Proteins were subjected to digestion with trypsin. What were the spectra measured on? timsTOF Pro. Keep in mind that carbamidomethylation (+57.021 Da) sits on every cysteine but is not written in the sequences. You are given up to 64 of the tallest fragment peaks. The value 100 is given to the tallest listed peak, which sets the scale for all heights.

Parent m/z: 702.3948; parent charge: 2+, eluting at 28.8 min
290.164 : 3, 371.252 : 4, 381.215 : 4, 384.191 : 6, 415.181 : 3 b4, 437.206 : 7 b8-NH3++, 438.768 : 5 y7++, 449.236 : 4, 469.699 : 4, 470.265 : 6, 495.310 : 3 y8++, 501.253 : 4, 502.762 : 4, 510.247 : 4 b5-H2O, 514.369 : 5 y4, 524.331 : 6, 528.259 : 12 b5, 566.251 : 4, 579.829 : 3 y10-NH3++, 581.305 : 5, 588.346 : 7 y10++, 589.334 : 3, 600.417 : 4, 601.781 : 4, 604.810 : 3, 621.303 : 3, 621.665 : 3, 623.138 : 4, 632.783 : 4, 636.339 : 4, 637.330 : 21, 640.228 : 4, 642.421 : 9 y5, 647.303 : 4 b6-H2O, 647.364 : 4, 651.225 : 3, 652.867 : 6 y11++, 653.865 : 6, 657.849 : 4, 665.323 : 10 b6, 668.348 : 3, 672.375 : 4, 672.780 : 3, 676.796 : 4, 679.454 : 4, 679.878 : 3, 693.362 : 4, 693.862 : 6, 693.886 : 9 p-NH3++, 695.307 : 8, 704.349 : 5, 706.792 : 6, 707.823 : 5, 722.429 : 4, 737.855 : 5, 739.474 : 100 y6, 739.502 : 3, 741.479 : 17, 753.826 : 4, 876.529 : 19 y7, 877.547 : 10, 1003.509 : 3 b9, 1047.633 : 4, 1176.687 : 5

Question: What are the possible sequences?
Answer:
  VEEGLHPQIIIR 0.99